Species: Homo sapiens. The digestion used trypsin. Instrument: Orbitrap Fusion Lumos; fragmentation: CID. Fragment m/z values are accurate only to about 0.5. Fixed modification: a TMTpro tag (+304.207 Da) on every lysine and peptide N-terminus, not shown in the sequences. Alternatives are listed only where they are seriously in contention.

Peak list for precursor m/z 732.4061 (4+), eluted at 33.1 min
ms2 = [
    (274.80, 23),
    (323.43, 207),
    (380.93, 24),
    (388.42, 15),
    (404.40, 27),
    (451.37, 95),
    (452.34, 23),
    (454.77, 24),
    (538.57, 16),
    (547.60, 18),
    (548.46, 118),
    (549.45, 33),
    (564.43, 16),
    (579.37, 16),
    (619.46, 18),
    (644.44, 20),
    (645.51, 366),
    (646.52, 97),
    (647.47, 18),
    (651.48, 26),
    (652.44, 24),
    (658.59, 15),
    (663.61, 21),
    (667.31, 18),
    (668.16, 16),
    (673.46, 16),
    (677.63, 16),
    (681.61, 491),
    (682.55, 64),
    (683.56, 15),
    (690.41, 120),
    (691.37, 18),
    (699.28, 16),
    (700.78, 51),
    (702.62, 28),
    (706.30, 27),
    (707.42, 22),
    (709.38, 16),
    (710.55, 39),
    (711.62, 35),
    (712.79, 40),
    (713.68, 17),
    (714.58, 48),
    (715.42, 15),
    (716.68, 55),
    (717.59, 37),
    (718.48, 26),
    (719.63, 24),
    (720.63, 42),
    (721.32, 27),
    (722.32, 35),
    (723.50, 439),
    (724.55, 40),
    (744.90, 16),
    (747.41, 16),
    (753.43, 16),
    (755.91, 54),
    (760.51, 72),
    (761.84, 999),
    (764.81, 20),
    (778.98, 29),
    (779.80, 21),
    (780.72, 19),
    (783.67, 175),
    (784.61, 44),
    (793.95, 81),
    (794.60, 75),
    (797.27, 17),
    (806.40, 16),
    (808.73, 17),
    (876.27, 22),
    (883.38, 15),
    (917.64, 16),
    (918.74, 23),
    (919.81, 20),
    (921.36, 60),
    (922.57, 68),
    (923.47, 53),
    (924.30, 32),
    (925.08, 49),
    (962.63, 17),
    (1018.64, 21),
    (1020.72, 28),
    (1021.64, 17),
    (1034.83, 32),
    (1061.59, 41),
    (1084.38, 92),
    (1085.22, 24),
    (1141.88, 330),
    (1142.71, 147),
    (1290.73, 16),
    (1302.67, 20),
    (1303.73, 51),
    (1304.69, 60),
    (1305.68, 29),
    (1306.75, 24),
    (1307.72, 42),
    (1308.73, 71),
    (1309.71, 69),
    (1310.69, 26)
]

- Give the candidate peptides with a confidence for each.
  1. ETAHWKPPPWNDVDPPK (probable)

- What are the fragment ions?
  y1 (451.37), y2 (548.46), y3 (645.51), y3++ (323.43), y4 (760.51), y11++ (783.67), b6++ (681.61), b12++ (1034.83), b12+++ (690.41), b13++ (1084.38), b13+++ (723.50), b14++ (1141.88), b14+++ (761.84), b15+++ (793.95), y1 isotope (452.34), y2 isotope (549.45), y3 isotope (646.52)